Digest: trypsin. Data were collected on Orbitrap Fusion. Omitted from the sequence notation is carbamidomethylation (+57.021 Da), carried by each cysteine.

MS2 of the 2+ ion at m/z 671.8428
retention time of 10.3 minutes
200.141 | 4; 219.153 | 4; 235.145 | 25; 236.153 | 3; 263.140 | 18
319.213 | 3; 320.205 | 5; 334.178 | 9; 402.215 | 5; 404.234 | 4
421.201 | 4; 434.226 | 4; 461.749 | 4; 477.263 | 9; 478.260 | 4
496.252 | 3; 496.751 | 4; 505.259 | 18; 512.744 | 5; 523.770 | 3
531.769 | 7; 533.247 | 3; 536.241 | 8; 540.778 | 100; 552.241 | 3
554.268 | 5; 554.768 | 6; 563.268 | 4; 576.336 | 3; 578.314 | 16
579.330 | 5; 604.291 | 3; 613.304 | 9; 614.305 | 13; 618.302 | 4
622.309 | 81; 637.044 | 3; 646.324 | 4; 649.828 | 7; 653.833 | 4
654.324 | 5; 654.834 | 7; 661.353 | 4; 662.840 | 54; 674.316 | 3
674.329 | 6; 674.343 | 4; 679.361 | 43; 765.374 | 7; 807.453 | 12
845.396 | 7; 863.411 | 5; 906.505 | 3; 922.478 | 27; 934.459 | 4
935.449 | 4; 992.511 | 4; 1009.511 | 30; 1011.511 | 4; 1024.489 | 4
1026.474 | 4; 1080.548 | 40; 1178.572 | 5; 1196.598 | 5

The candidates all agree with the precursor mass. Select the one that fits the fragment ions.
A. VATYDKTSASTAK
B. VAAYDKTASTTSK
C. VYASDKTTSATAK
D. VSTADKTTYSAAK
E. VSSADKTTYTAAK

Option C, VYASDKTTSATAK. Matched b and y fragment ions: 6 for A, 2 for B, 20 for C, 3 for D and 3 for E.

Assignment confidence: 0.99
Ion assignments:
a2	235.145
b2	263.140
b3	334.178
y8++	404.234
b4	421.201
y9++	461.749
y5	477.263
y10-H2O++	496.252
y10-NH3++	496.751
y10++	505.259
b10++	512.744
y11-H2O++	531.769
b5	536.241
y11++	540.778
b11-H2O++	554.268
b11-NH3++	554.768
b11++	563.268
y6	578.314
y12-H2O++	613.304
y12++	622.309
b6-H2O	646.324
y7-H2O	661.353
precursor-H2O++	662.840
y7	679.361
b7	765.374
y8	807.453
y9	922.478
b9-H2O	935.449
y10	1009.511
b10	1024.489
y11	1080.548
b12-H2O	1178.572